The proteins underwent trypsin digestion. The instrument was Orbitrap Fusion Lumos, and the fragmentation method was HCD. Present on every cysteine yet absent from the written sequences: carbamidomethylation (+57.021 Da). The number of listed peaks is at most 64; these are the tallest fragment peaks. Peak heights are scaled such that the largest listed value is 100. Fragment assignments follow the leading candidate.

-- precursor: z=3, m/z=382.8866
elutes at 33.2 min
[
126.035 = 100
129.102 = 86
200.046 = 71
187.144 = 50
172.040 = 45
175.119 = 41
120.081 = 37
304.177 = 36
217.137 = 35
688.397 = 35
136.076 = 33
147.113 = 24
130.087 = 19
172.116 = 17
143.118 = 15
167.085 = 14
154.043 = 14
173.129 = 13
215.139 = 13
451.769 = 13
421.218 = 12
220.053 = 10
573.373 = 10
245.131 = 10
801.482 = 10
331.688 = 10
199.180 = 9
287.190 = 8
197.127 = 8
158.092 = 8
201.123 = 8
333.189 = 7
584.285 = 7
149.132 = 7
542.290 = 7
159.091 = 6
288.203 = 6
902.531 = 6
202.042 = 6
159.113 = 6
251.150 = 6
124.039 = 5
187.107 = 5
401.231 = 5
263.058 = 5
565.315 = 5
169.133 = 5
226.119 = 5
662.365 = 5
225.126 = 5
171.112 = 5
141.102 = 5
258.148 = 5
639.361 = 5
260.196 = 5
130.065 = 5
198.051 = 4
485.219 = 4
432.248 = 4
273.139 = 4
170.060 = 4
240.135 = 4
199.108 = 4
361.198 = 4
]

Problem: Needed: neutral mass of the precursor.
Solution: 1145.638 Da, from (m/z − 1.00728) × 3.

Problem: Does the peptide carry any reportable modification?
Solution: Nope.

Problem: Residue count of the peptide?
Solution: 10 residues.

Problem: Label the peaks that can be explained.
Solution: 129.102 y1-H2O, 217.137 a2, 688.397 y6, 147.113 y1, 130.087 y1-NH3, 451.769 y8 2+, 573.373 y5, 245.131 b2, 801.482 y7, 287.190 y5 2+, 902.531 y8, 260.196 y2

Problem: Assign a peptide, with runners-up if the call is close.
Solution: MITIDGKQIK
Certainty: 99%